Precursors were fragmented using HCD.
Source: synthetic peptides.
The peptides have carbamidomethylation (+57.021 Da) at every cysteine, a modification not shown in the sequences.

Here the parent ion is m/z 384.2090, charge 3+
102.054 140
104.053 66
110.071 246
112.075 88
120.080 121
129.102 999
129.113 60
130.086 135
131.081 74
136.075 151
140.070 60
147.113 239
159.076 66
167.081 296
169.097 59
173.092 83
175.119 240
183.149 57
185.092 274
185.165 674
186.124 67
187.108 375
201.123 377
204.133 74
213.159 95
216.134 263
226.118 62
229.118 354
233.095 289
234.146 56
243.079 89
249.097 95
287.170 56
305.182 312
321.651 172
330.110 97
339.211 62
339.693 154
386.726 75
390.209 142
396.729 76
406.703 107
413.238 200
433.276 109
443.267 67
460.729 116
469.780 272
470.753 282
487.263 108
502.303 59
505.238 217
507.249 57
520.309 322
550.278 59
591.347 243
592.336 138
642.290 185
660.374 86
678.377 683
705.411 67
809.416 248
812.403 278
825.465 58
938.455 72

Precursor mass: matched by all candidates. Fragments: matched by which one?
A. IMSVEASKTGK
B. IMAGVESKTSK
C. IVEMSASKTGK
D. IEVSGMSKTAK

Choice C, IVEMSASKTGK. Matched b and y ions by option: 6 for A, 2 for B, 11 for C and 2 for D.

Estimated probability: 99%
Fragment assignments: y1 = 147.113 | y2 = 204.133 | y3 = 305.182 | y4 = 433.276 | y5 = 520.309 | y6 = 591.347 | y7 = 678.377 | y7++ = 339.693 | y8 = 809.416 | y9 = 938.455 | b2 = 213.159 | y1-H2O = 129.102 | y1-NH3 = 130.086 | y2-H2O = 186.124 | y2-NH3 = 187.108 | y3-H2O = 287.170 | y5-H2O = 502.303 | y7-H2O = 660.374 | y9-H2O++ = 460.729 | a2 = 185.165 | Imm-E = 102.054 | Imm-M = 104.053